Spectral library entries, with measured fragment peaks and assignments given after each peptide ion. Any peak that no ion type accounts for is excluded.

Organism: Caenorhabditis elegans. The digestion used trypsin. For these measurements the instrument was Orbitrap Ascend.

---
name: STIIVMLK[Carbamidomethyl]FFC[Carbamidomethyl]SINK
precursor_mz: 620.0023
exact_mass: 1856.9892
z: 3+
m_z: [1344.683, 1100.555, 915.442, 835.964, 835.461, 779.422, 778.919, 768.370, 722.880, 722.378, 673.345, 672.844, 645.359, 614.004, 607.826, 607.323, 415.255, 302.172, 284.160, 261.156, 189.087, 161.092, 147.113, 129.102, 120.081]
RelativeIntensity: [190, 239, 526, 673, 544, 999, 854, 260, 967, 905, 531, 519, 195, 201, 163, 159, 147, 124, 863, 362, 330, 316, 151, 261, 385]
assignment: ["y10", "y8", "y7", "y13(2+) 13C", "y13(2+)", "y12(2+) 13C", "y12(2+)", "y6", "y11(2+) 13C", "y11(2+)", "y10(2+) 13C", "y10(2+)", "b6", "prec-18(3+)", "y9(2+) 13C", "y9(2+)", "b4", "b3", "b3-18", "y2", "b2", "a2", "y1", "y1-18", "Imm-F"]
Certainty: 90%